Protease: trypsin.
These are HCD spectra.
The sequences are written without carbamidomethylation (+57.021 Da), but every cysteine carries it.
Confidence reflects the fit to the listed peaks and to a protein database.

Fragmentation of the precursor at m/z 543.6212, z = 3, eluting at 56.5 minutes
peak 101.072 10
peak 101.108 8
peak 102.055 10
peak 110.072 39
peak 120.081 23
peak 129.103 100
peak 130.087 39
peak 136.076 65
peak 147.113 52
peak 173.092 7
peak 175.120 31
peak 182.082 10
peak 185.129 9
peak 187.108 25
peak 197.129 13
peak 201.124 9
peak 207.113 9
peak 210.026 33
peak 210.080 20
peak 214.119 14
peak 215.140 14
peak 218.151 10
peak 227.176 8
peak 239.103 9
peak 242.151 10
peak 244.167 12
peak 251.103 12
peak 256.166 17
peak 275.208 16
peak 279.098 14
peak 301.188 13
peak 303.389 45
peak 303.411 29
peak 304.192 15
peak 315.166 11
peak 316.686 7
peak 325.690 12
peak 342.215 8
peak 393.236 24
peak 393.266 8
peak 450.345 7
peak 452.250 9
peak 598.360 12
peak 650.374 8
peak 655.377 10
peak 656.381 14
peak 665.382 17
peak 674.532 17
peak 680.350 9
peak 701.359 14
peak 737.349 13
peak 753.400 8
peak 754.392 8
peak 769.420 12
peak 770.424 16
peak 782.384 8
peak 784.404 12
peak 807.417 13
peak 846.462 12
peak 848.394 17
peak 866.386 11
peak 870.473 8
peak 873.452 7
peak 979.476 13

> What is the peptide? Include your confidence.
RVHKEIEEEFNAK [high, 99%]

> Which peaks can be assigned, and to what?
mz,ion
101.108,Imm-K
102.055,Imm-E
110.072,Imm-H
120.081,Imm-F
129.103,y1-H2O
130.087,y1-NH3
147.113,y1
201.124,y2-NH3
218.151,y2
315.166,y3-NH3
316.686,b5-H2O^2
325.690,b5^2
393.236,b3
650.374,b5
737.349,y6
866.386,y7
979.476,y8

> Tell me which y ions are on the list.
y1, y2, y6, y7 and y8.

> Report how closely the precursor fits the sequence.
m/z (calc) = 543.6179; error = +6.1 ppm.

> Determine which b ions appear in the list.
b3 and b5.